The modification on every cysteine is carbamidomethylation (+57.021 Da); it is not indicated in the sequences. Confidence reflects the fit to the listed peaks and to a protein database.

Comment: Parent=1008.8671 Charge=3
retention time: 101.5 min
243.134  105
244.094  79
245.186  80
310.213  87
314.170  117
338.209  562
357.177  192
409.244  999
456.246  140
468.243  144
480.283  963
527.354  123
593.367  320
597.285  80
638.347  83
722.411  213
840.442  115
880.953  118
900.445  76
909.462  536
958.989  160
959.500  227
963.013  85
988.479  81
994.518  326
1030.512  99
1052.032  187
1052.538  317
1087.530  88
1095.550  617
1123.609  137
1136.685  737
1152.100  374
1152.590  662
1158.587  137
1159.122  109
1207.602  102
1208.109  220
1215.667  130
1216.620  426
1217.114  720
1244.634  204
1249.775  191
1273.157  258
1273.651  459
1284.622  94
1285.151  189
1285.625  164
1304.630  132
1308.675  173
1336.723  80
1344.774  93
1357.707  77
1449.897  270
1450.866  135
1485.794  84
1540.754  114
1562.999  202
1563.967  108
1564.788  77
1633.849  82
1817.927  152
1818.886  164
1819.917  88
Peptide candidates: {"(pyro)-QLLAALEISDAVGPVFLGHRDELEGTYK": "99%"}
Modified residues: cyclisation to pyroglutamate on the N-terminus; Molecular formula: C137H214N34O43; Monoisotopic mass: 3023.5604 Da; Error: +6.3 ppm; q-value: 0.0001; Order taken from the database: Q1-L3, P14-V15, F16-L17, G18-L23, G25-K28
Marked peaks:
243.134	LE internal
310.213	a3
314.170	ALE internal
338.209	b3
409.244	b4
468.243	y4
480.283	b5
593.367	b6
597.285	y5
722.411	b7
880.953	y15^2
909.462	y16^2
958.989	y17^2
994.518	y18^2
1052.032	y19^2
1052.538	y19^2 iso1
1095.550	y20^2
1152.100	y21^2
1207.602	y22-H2O^2
1208.109	y22-NH3^2
1216.620	y22^2
1217.114	y22^2 iso1
1273.157	y23^2
1273.651	y23^2 iso1
1304.630	y11
1308.675	y24^2
1564.788	y13
1817.927	y16

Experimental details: Source species: Homo sapiens. Proteolysis: trypsin. MS2 spectra: HCD, acquired on Q Exactive HF.